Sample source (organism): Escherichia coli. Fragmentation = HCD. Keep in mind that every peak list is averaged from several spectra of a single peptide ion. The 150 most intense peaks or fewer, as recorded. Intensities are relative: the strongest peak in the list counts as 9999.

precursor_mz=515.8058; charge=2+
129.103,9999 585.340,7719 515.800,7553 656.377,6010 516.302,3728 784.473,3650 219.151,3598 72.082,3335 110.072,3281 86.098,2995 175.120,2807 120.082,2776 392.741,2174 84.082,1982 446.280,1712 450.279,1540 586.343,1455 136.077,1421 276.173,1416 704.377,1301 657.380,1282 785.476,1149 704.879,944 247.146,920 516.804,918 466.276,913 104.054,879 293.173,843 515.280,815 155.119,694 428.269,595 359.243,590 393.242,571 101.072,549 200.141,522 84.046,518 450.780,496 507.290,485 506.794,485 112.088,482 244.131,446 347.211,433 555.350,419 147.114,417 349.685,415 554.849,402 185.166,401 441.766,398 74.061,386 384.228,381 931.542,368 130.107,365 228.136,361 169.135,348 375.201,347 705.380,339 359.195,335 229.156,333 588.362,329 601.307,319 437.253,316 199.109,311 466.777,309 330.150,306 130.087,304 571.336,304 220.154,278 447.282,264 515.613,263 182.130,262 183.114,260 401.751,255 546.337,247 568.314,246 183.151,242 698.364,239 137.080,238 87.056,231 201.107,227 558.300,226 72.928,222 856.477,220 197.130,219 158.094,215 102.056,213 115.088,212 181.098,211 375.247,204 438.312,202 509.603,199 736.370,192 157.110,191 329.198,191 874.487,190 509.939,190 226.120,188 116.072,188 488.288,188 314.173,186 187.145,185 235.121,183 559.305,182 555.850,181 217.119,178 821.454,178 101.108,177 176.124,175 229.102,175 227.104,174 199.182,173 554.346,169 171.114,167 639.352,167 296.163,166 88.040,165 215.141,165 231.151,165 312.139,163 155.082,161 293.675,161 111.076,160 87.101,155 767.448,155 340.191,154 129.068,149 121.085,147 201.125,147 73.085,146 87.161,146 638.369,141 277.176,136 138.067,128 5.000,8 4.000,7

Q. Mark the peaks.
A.
m/z 72.082: imm(V)
m/z 73.085: imm(V) M+1
m/z 84.046: imm(E-H2O)
m/z 84.082: imm(K-NH3)
m/z 86.098: imm(L/I)
m/z 87.101: imm(L/I) M+1
m/z 101.108: imm(K)
m/z 102.056: imm(E)
m/z 112.088: imm(R-NH3)
m/z 120.082: imm(F)
m/z 121.085: imm(F) M+1
m/z 157.110: y1-H2O
m/z 158.094: y1-NH3
m/z 175.120: y1
m/z 176.124: y1 M+1
m/z 199.109: internal PE-CO
m/z 200.141: internal KA
m/z 219.151: a2
m/z 220.154: a2 M+1
m/z 227.104: internal PE
m/z 247.146: b2
m/z 276.173: internal FK
m/z 277.176: internal FK M+1
m/z 293.173: y5++
m/z 293.675: y5++ M+1
m/z 296.163: internal ELA-H2O
m/z 314.173: internal ELA
m/z 340.191: internal PEL
m/z 347.211: internal FKA
m/z 359.243: y3
m/z 384.228: b7-H2O++
m/z 392.741: y7++
m/z 393.242: y7++ M+1
m/z 428.269: b4-H2O
m/z 446.280: b4
m/z 447.282: b4 M+1
m/z 466.276: y8++
m/z 466.777: y8++ M+1
m/z 488.288: y4
m/z 568.314: y5-NH3
m/z 585.340: y5
m/z 586.343: y5 M+1
m/z 638.369: y6-H2O
m/z 639.352: y6-NH3
m/z 656.377: y6
m/z 657.380: y6 M+1
m/z 767.448: b7-H2O
m/z 784.473: y7
m/z 785.476: y7 M+1
m/z 931.542: y8

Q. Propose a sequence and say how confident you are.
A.
* VFKAPELAR [99%]

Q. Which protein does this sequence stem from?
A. Glucans biosynthesis protein D (mdoD, P40120), residues 163 to 171.

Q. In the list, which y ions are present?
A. y1, y3, y4, y5, y6, y7 and y8.

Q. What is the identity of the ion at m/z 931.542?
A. At m/z 931.542 the ion is y8, which denotes the last 8 residues (FKAPELAR), charge 1+.